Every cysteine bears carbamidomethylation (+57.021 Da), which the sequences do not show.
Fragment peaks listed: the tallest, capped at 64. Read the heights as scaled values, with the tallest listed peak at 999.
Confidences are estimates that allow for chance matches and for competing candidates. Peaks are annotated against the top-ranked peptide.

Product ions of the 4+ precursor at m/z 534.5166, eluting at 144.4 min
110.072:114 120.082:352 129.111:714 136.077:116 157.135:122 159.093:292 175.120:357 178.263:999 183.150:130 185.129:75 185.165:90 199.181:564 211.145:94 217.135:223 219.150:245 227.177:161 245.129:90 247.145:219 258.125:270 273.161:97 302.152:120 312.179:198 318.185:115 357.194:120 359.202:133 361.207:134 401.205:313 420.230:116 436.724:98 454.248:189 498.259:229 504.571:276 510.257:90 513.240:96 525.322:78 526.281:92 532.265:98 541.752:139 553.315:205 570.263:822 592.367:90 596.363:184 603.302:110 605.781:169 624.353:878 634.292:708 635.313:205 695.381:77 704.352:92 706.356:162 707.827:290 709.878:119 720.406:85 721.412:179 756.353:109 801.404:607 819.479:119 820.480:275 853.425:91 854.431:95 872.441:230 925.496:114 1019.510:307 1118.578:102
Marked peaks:
- 110.072: H immonium
- 120.082: F immonium
- 159.093: W immonium
- 175.120: y1
- 183.150: a2
- 211.145: b2
- 217.135: int(PF-28)
- 245.129: int(PF)
- 302.152: int(PFG)
- 312.179: y2
- 357.194: int(LWG)
- 454.248: b4
- 498.259: y3
- 504.571: y14(3+)
- 510.257: y19(4+)
- 513.240: y8(2+)
- 525.322: a5
- 541.752: y9(2+)
- 553.315: b5
- 570.263: y10(2+)
- 605.781: y11(2+)
- 624.353: b6
- 634.292: y12(2+)
- 635.313: y4
- 706.356: y5
- 707.827: y13(2+)
- 721.412: b7
- 756.353: y14(2+)
- 853.425: y6
- 854.431: y6+i
- 925.496: b9
Best candidate: PLWGVAPFGAGGGDFAHWHR
Posterior probability: 99%
Also possible: none
Mods: none
Chemical formula: C102H135N29O23
Calculated mass: 2134.0286 Da
Intensity explained: 50%
Bonds covered: 17 of 19
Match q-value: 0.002
Protein: Hypothetical conserved protein (RHE_CH00075, Q2KE35)
Neutral mass: 2134.037 Da
Order not fixed by the main ion series: W3-G4, G13-D14

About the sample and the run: Origin (species): Rhizobium etli CFN 42. Sample conditions: strain: CFN42; material: bacteroids from root nodules; setting: symbiosis with Phaseolus vulgaris; time: 18 days post-inoculation. Peptides were generated by digestion with trypsin. The fragmentation method was HCD, and the measurements were made on LTQ.